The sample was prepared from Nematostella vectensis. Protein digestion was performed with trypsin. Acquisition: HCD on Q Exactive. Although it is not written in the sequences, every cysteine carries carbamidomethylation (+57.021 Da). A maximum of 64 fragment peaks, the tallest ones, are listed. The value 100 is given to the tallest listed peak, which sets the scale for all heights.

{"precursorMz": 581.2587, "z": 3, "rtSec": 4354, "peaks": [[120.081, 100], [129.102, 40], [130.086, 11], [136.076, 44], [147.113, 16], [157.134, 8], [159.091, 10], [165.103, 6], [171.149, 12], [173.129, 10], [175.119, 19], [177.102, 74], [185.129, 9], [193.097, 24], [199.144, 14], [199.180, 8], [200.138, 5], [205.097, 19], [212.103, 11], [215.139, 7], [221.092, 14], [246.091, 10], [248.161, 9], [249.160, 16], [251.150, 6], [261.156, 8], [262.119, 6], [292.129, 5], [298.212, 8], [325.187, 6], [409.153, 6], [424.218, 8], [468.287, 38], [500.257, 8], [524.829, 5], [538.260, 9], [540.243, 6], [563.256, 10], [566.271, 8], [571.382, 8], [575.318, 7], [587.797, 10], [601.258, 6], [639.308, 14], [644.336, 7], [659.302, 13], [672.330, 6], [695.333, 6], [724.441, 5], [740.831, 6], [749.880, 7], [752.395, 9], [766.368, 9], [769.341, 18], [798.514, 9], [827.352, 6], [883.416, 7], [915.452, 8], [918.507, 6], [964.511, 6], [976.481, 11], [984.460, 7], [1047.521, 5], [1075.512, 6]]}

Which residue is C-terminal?
K = lysine.

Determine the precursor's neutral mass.
1740.754 Da, i.e. (m/z − 1.00728) × 3.

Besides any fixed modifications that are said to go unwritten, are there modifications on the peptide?
No, nothing to report.

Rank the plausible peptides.
  GFGYADFTSKEDYNK, probable

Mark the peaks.
y(1): 147.113
y(2): 261.156
y(3): 424.218
y(7): 883.416
y(8): 984.460
y(9)(2+): 566.271
y(11)(2+): 659.302
y(12)(2+): 740.831
y(13)(2+): 769.341
b(2): 205.097
b(3): 262.119
y(1)-18: 129.102
y(1)-17: 130.086
a(2): 177.102
internal GY-28: 193.097
internal GY: 221.092
internal GYA: 292.129
imm(F): 120.081
imm(Y): 136.076